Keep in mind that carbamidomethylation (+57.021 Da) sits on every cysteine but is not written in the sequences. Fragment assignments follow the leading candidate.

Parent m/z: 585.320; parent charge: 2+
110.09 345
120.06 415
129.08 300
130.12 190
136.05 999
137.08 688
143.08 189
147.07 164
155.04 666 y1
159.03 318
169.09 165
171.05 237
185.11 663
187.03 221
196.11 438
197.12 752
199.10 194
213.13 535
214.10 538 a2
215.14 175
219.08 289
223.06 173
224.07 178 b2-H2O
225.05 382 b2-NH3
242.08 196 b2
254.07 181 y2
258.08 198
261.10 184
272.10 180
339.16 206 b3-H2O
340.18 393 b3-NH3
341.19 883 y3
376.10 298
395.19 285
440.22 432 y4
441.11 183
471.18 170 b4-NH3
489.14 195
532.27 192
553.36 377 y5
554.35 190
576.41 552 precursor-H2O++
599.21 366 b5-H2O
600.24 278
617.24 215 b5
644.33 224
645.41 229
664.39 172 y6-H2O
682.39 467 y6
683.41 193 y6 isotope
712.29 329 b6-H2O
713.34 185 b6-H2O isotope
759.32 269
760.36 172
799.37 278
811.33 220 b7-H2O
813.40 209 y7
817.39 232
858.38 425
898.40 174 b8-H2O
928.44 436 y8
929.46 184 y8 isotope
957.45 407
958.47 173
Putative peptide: QLDMELVSVK[Label:13C(6)15N(2)], probability 99%
Modified residues: a heavy SILAC label on K10
Formula: C44[13C]6H88N10[15N]2O17S
Monoisotopic mass: 1168.6253 Da
Cleavages seen: 8 of 9
Protein: REST corepressor 1 (RCOR1, Q9UKL0)
Species: Homo sapiens
Measured neutral mass: 1168.625 Da

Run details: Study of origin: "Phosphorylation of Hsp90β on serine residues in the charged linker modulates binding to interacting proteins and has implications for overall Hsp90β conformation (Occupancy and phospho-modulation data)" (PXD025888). The sample was taken from Homo sapiens. The mass spectrometer used for acquisition was Orbitrap Fusion. Low-resolution MS/MS; allow 0.5 m/z on fragment masses.